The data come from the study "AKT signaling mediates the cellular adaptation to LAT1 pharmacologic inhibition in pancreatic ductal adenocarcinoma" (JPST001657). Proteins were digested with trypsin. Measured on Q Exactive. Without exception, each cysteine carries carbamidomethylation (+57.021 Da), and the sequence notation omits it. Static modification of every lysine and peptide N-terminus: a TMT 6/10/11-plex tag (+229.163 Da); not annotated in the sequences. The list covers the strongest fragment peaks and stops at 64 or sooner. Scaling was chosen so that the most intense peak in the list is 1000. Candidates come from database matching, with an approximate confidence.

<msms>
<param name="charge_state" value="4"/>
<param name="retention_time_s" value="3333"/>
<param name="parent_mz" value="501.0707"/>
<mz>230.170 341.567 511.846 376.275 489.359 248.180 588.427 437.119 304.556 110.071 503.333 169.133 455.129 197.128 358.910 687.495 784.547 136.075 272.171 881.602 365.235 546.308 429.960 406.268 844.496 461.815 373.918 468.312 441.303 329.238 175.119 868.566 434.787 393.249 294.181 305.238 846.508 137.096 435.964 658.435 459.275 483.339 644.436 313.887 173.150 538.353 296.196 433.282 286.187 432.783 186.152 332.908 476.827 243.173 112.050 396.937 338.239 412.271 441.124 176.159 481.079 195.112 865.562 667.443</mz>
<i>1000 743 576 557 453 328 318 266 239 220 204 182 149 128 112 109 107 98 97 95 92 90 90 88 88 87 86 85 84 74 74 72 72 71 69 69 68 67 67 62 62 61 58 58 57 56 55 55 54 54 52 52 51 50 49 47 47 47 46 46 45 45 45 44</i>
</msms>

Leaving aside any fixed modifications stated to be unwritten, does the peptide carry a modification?
Yes: phosphorylation on T5.

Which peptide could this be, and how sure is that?
VRPKT(+79.97)PPVVIK [high, 99%]

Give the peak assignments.
230.170 = whole tag, 243.173 = b(2) 2+, 294.181 = internal PPV, 296.196 = internal PVV, 313.887 = b(4) 3+, 329.238 = b(1), 376.275 = y(1), 393.249 = internal PPVV, 441.303 = y(6) 2+, 461.815 = b(4)-NH3 2+, 468.312 = b(2)-NH3, 489.359 = y(2), 511.846 = b(5)-H3PO4 2+, 588.427 = y(3), 658.435 = b(8)-H3PO4 2+, 687.495 = y(4), 784.547 = y(5), 881.602 = y(6)

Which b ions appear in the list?
b1, b2 and b4.

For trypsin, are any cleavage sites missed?
1, on the C-terminal side of K4.

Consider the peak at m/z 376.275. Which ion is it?
m/z 376.275 is identified as y(1), representing the last residue (K), charge 1+.